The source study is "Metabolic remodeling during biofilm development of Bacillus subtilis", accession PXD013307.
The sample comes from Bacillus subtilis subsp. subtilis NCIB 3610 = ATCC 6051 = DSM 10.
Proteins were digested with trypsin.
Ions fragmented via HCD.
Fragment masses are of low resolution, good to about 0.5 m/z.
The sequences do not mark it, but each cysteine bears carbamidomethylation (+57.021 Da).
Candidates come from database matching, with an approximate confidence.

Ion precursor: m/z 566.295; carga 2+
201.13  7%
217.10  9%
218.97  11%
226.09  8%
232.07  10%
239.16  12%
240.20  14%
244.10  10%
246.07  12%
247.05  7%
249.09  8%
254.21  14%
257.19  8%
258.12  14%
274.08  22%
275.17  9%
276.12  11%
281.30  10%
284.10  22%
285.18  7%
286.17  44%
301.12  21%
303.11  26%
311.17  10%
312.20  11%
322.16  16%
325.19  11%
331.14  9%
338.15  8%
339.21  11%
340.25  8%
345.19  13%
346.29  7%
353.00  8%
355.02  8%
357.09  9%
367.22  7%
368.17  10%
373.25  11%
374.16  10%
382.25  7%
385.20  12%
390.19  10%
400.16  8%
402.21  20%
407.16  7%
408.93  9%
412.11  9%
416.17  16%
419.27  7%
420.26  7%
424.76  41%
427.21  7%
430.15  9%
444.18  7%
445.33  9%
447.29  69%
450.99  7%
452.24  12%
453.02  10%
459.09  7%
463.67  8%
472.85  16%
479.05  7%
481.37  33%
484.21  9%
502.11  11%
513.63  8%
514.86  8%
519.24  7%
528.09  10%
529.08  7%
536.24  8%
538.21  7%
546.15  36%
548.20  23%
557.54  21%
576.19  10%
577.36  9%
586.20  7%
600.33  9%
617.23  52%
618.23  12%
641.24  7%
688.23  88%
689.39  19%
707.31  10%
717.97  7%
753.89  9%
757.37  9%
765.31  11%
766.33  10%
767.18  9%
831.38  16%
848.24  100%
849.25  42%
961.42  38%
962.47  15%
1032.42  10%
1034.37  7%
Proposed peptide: VAICAAVGNEK [almost certain]
Molecular formula: C47H82N14O16S
Calculated monoisotopic mass: 1130.5754 Da
Cleavages seen: 9 of 10
Taxon: Bacillus subtilis
Neutral mass: 1130.575 Da
Order not shown by the fragments: E10-K11
Peak assignments: y2 276.12, b3 284.10, y3 390.19, a4 416.17, y8^2 424.76, y4-NH3 430.15, b4 444.18, y4 447.29, y9^2 481.37, y5 546.15, b6 586.20, y6 617.23, y6 M+1 618.23, y7 688.23, y7 M+1 689.39, y8 848.24, y8 M+1 849.25, y9 961.42, y9 M+1 962.47, y10 1032.42